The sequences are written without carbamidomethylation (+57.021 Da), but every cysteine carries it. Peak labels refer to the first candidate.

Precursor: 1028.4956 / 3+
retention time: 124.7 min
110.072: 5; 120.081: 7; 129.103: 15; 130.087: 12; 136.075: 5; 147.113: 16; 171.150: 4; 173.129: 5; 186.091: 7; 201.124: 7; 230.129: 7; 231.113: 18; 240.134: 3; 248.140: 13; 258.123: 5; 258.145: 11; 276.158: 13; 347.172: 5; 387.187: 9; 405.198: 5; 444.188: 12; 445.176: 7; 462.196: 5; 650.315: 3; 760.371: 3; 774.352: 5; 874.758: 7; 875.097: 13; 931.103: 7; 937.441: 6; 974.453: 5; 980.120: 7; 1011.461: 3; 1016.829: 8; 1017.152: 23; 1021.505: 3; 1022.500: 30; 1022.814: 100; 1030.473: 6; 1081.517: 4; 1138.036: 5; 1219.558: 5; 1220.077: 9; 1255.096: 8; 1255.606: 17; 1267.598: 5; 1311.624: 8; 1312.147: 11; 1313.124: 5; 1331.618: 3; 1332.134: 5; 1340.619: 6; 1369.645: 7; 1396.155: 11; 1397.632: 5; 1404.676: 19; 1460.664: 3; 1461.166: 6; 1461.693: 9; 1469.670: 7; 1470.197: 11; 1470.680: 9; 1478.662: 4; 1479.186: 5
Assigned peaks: 110.072 = imm H, 120.081 = imm F, 129.103 = y1-H2O, 130.087 = y1-NH3, 136.075 = imm Y, 147.113 = y1, 248.140 = a2, 258.123 = b2-H2O, 258.145 = y2-H2O, 276.158 = y2, 347.172 = b3, 387.187 = y3-H2O, 405.198 = y3, 444.188 = b4-H2O, 445.176 = b4-NH3, 462.196 = b4, 760.371 = y12++, 774.352 = b13-NH3++, 1022.500 = prec-H2O+++, 1022.814 = prec-NH3+++, 1138.036 = y18++, 1219.558 = y19++, 1255.096 = y20++, 1255.606 = y20++ M+1, 1311.624 = y21++, 1331.618 = b22-NH3++, 1396.155 = b23-NH3++, 1404.676 = b23++, 1460.664 = b24-NH3++, 1461.166 = b24-NH3++ M+1, 1469.670 = y24-NH3++
Putative IDs:
* QFADIAYNYRHGQPIPRVEYMEEEK [high, 90%]
Mods: none; Chemical formula: C138H203N37O42S; Calculated monoisotopic mass: 3082.4607 Da; Intensity explained: 61%; Backbone bonds with an ion: 9 of 24; From protein: Phenylalanine-4-hydroxylase (PAH, P00439); Order not fixed by the main ion series: Q1-A3, N8-Q13, P14-E22

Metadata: Derived from Homo sapiens. Sample conditions: method: Q Exactive, LC-MS/MS. The digest was prepared with trypsin. Method used for fragmentation: HCD.